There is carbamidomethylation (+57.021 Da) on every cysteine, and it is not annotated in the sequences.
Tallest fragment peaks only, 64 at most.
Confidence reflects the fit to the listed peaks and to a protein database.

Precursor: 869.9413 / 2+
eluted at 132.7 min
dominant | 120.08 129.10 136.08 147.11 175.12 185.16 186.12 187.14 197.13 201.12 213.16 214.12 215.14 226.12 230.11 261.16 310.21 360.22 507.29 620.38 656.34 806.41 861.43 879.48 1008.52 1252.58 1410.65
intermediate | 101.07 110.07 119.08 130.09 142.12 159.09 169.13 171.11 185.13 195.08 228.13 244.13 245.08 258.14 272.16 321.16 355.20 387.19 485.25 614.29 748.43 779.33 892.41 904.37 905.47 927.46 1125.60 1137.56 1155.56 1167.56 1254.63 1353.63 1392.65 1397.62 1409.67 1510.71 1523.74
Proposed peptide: NVVDRVEALEEFYR
ID confidence: high
Also possible: none found
Formula: C77H119N21O25
Calculated mass: 1737.8686 Da
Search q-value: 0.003
Measured neutral mass: 1737.868 Da
Order not shown by the fragments: N1-V2, V3-D4, V6-E7, A8-E10, F12-Y13
Fragment matches:
y1 175.12
y3 485.25
y4 614.29
y7 927.46
y9 1155.56
y10^2+ 656.34
b2 214.12
b10 1125.60
b11 1254.63
y2-17 321.16
y9-18 1137.56
y11-17 1409.67
a2 186.12
prec-17^2+ 861.43
immonium F 120.08
immonium Y 136.08

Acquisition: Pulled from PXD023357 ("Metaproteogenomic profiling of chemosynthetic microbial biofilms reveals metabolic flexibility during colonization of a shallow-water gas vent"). Experimental condition: organism: microbial mat metagenome (Epsilon- and Gammaproteobacteria); material: filamentous microbial biofilm; setting: shallow-water marine gas vent, about 3 m depth; extract: total protein, Laemmli buffer and urea, in-gel trypsin digest; method: label-free nanoLC-MS/MS, C18, Q Exactive HF, data-dependent acquisition. Enzyme used for proteolysis: trypsin.